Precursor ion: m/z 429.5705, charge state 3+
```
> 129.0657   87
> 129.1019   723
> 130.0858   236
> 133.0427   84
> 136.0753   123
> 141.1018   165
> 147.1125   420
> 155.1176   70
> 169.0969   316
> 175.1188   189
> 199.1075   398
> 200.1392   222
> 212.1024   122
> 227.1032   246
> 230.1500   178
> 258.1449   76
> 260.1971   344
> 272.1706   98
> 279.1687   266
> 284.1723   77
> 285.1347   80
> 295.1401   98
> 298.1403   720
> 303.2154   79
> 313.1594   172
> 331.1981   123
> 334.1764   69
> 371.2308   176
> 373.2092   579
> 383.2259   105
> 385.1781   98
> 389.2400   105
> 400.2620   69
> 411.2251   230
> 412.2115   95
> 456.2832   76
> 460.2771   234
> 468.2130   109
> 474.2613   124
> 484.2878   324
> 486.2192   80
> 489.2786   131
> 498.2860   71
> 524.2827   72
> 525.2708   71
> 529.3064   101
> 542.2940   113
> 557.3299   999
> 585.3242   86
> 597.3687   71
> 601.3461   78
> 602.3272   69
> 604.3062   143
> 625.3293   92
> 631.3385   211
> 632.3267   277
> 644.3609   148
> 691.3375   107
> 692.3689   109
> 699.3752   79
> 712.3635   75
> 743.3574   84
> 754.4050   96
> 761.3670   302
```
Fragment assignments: y(1) = 147.11, y(2) = 260.20, y(3) = 389.24, y(4) = 460.28, y(5) = 557.33, y(5)++ = 279.17, y(6) = 644.36, y(7)++ = 373.21, b(2) = 230.15, b(3) = 331.20, b(5) = 542.29, y(1)-H2O = 129.10, y(1)-NH3 = 130.09, y(3)-H2O = 371.23, b(4)-NH3 = 411.23, b(5)-H2O = 524.28, b(5)-NH3 = 525.27, b(6)-H2O = 625.33, b(7)-H2O = 712.36, internal-PAE = 298.14
Peptide matches:
  TKTPNTSPAELK (confidence 0.99)
Monoisotopic mass: 1285.6878 Da | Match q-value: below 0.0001

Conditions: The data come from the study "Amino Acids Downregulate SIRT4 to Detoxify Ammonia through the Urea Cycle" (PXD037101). Species of origin: Mus musculus. Recorded for this sample: material: liver; extract: carbamyl-lysine peptide immunoenrichment. Digestion of the proteins employed trypsin. Precursors were fragmented using HCD; instrument: Orbitrap Fusion Lumos.